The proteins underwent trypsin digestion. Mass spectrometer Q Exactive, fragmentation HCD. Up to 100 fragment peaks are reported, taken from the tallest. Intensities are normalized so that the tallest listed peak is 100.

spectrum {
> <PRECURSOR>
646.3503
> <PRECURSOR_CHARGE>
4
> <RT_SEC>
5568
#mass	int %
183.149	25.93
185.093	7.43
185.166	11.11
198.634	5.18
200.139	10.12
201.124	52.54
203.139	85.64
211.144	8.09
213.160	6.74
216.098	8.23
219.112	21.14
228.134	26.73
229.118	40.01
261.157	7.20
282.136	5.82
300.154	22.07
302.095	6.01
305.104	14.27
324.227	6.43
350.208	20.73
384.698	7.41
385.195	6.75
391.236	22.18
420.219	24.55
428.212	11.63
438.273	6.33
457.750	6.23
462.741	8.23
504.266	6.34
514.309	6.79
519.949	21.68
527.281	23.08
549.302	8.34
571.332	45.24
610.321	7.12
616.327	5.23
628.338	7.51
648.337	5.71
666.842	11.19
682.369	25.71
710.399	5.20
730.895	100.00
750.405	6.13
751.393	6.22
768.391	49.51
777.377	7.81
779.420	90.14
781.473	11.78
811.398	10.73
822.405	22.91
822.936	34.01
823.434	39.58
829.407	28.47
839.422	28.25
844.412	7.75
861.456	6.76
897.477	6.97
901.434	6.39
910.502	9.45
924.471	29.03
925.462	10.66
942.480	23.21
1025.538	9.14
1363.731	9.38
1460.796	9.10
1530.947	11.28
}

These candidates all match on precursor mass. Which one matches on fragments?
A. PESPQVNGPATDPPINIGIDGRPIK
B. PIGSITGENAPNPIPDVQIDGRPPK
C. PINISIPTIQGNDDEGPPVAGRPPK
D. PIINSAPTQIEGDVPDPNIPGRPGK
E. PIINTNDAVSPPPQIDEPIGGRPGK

Answer: E
Matched b and y fragment ions: 0 for A, 2 for B, 5 for C, 4 for D and 19 for E.

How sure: good
Assignments:
730.90	y14++
779.42	y15++
201.12	int(ID-CO)
768.39	b7
571.33	y6
229.12	int(ID)
823.43	y16++ isotope
822.94	y16++
839.42	b8
228.13	int(IN)
183.15	a2
682.37	y13++
822.41	b8-NH3
391.24	y8++
519.95	y15+++
781.47	y8
200.14	int(IN-CO)
910.50	y9
1363.73	y13
1025.54	b10
1460.80	y14
216.10	int(NT)
211.14	b2
185.09	int(SP)
261.16	y8+++
514.31	y5
861.46	precursor+++
324.23	b3
504.27	y10-H2O++
438.27	b4
648.34	int(PPPQID)